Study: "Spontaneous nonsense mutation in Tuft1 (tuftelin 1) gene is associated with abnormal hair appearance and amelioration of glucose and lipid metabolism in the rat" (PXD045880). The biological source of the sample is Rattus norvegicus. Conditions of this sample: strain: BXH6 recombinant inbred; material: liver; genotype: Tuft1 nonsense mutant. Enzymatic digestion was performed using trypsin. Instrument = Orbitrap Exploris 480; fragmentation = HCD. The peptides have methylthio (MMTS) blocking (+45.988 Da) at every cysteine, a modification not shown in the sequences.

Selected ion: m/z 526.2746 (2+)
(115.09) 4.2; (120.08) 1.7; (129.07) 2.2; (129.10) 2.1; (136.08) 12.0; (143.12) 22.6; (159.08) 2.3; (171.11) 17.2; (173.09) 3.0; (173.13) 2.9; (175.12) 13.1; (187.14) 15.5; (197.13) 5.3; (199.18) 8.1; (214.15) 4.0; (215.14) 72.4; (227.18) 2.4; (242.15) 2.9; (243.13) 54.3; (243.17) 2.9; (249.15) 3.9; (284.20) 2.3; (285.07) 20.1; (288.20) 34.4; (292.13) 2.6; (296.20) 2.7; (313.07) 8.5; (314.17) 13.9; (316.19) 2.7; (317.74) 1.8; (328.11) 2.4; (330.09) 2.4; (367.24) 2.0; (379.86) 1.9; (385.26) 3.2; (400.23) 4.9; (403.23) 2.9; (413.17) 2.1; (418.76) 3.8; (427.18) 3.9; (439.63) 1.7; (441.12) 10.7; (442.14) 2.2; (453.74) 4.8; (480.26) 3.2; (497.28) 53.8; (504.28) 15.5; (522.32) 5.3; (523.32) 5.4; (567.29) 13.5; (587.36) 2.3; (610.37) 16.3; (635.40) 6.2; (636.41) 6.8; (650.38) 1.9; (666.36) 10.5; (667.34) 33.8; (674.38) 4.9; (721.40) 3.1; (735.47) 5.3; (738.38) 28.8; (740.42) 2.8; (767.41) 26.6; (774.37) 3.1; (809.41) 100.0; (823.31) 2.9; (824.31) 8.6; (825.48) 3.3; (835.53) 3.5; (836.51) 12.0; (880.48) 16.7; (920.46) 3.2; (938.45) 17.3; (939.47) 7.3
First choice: LEAAYTDLR
Posterior probability: 0.99
Modified residues: none; Theoretical neutral mass: 1050.5346 Da; Error: +0.1 ppm; Explained intensity: 49%; Cleavages seen: 8 of 8; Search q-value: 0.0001
Ions assigned: {"y1": 175.12, "y2": 288.20, "y3": 403.23, "y4": 504.28, "y5": 667.34, "y6": 738.38, "y7": 809.41, "y8": 938.45, "b2": 243.13, "b3": 314.17, "y8-H2O": 920.46, "a2": 215.14, "immonium Y": 136.08}
Likely interfering peptide: TLTVLHPLR (2+), giving b3 316.19, y3 385.26, y4 522.32, y5 635.40